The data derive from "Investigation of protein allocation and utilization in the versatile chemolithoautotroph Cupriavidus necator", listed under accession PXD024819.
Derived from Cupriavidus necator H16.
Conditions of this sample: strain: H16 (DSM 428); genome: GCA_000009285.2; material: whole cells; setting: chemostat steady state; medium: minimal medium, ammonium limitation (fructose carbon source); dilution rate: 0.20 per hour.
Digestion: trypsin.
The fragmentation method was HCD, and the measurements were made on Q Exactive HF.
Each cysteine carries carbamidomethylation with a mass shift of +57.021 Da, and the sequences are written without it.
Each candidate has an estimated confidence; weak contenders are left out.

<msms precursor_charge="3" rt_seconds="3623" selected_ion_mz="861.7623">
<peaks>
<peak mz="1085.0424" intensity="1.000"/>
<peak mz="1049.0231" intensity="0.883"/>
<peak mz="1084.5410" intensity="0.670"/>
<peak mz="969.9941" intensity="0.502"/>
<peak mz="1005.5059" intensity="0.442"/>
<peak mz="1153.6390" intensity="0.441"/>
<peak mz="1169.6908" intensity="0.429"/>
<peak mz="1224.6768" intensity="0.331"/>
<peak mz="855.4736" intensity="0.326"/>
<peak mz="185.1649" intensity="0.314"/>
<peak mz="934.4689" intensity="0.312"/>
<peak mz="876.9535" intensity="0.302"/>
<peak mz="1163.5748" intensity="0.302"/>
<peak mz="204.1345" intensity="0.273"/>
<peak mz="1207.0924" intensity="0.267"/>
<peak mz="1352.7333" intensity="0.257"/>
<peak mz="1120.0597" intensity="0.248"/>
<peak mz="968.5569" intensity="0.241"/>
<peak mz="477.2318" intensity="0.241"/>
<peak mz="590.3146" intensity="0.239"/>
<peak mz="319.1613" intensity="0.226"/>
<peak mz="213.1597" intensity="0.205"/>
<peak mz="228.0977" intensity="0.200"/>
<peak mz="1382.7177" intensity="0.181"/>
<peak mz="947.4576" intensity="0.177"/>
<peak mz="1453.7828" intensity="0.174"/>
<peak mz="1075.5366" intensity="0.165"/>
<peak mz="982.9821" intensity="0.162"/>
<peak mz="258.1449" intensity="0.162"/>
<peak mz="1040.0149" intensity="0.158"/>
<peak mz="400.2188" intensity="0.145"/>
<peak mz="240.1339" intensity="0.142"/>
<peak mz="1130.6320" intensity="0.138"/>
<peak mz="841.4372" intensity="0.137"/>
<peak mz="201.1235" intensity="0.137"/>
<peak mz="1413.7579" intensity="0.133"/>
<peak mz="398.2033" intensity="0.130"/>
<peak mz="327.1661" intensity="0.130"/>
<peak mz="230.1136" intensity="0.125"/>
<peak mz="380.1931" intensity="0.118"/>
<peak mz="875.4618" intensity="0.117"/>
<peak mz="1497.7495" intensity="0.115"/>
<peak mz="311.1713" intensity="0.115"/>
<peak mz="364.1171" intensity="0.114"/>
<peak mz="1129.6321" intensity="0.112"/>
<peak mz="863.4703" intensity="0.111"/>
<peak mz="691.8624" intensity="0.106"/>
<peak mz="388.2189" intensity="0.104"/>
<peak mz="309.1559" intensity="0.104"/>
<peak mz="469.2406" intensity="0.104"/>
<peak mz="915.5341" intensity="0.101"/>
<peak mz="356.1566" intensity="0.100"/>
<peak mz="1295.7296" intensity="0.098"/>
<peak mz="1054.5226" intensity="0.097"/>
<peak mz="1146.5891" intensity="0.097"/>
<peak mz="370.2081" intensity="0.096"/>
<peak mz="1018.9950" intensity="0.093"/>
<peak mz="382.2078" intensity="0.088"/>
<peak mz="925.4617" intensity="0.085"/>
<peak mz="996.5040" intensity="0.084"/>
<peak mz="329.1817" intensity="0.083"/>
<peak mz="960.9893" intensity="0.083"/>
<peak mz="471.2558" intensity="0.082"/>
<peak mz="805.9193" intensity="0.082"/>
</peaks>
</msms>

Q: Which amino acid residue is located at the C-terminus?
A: K = lysine.

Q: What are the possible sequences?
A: GLSSAASAAN(deam)AAIDHVRDWVLGTN(deam)GK (prob. 99%)

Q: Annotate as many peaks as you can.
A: internal VL-CO at 185.1649, internal LS at 201.1235, y2 at 204.1345, internal VL at 213.1597, y5-H2O^2 at 230.1136, b3-H2O at 240.1339, b3 at 258.1449, y3 at 319.1613, b4-H2O at 327.1661, b5-H2O at 398.2033, b6-H2O at 469.2406, y5 at 477.2318, y6 at 590.3146, y12^2 at 691.8624, y14^2 at 805.9193, y15^2 at 841.4372, y8 at 875.4618, y16^2 at 876.9535, y17-H2O^2 at 925.4617, y17^2 at 934.4689, y18-H2O^2 at 960.9893, y18^2 at 969.9941, y19-H2O^2 at 996.5040, y19^2 at 1005.5059, y20-H2O^2 at 1040.0149, y20^2 at 1049.0231, y21-H2O^2 at 1075.5366, y21^2 at 1084.5410, y21^2 isotope at 1085.0424, y22^2 at 1120.0597, y10 at 1146.5891, y23^2 at 1163.5748, y24^2 at 1207.0924, y12 at 1382.7177, y13 at 1497.7495

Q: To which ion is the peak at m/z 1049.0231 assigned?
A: At m/z 1049.0231: y20^2, corresponding to the last 20 residues (SAANAAIDHVRDWVLGTNGK), charge 2+.

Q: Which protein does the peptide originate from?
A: Malate dehydrogenase (mdh, Q0K8F5), residues 236 to 261.